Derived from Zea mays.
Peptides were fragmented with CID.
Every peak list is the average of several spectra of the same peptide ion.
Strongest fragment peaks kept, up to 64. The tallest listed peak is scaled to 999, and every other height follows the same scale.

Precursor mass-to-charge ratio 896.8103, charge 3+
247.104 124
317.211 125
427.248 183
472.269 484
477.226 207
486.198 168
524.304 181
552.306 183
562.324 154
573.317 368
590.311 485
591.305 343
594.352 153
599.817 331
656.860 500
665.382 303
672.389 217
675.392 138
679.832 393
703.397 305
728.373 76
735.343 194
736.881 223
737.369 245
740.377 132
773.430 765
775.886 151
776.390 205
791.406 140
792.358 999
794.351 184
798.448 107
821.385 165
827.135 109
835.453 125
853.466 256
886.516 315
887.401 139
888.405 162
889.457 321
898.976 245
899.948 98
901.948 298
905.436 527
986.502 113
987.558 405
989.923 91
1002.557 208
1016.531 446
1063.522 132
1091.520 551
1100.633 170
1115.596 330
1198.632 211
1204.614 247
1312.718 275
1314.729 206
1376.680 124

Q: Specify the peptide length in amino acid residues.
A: Number of residues: 25.

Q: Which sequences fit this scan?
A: APGNLVISTYVTC[Carbamidomethyl]PDITLTVTPDLK (firm)

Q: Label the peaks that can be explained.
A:
y7 773.430
y12++ 656.860
y4 472.269
b10 1016.531
y9 987.558
y5 573.317
y11-NH3++ 599.817
b11 1115.596
y8 886.516
b7 665.382
y12 1312.718
b9 853.466
y13++ 736.881
y6 672.389
b12-H2O 1198.632
b6 552.306
y10 1100.633
internal C[Carbamidomethyl]PDI 486.198
internal PGNLVI 594.352
b9-H2O 835.453
b13 1376.680
y13-NH3++ 728.373

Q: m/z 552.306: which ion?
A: m/z 552.306 is labelled b6, which refers to the first 6 residues (APGNLV), charge 1+.

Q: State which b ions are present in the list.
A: b6, b7, b9, b10, b11 and b13.

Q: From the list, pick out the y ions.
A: y4, y5, y6, y7, y8, y9, y10, y12 and y13.